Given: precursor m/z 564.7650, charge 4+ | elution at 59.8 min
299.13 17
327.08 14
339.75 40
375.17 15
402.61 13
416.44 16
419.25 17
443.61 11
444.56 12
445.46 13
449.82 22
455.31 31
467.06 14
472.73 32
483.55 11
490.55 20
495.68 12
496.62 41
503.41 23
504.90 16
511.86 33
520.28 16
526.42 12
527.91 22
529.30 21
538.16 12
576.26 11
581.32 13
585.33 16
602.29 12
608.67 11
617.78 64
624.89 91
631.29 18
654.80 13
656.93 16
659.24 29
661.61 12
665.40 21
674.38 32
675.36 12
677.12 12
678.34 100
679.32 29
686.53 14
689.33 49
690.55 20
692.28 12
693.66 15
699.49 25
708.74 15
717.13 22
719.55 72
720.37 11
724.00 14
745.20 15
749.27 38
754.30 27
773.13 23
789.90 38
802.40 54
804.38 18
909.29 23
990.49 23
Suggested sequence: EVEHVLDADPELC[Carbamidomethyl]APFAESK
Match confidence: 0.90
Molecular formula: C98H150N24O35S; Precursor mass error: -4.7 ppm; Intensity explained: 42%; Precursor neutral mass: 2255.031 Da; Order not fixed by the main ion series: E1-D9, P10-E11, F16-K20
Assigned peaks:
| m/z | ion |
|---|---|
| 581.32 | y5+ |
| 678.34 | y6+ |
| 339.75 | y6++ |
| 749.27 | y7+ |
| 909.29 | y8+ |
| 455.31 | y8++ |
| 511.86 | y9++ |
| 624.89 | y11++ |
| 504.90 | b9++ |
| 617.78 | b11++ |
| 674.38 | b12++ |
| 754.30 | b13++ |
| 789.90 | b14++ |
| 689.33 | b6-H2O+ |
| 804.38 | b7-H2O+ |
| 576.26 | y10++ or b5-H2O+ |
| 679.32 | y6+ 13C |

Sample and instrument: Species in the dataset: Mus musculus and Rattus norvegicus. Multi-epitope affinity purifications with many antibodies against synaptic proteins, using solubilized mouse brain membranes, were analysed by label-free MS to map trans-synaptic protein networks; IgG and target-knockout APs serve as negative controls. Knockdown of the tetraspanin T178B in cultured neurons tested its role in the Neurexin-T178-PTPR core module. Experimental condition: material: brain membrane fraction; treatment: affinity purification with anti-NRX1A; method: Orbitrap Elite, CID top10. Cleaved with trypsin. Fragmented using CID. Fragment masses are of low resolution, good to about 0.5 m/z.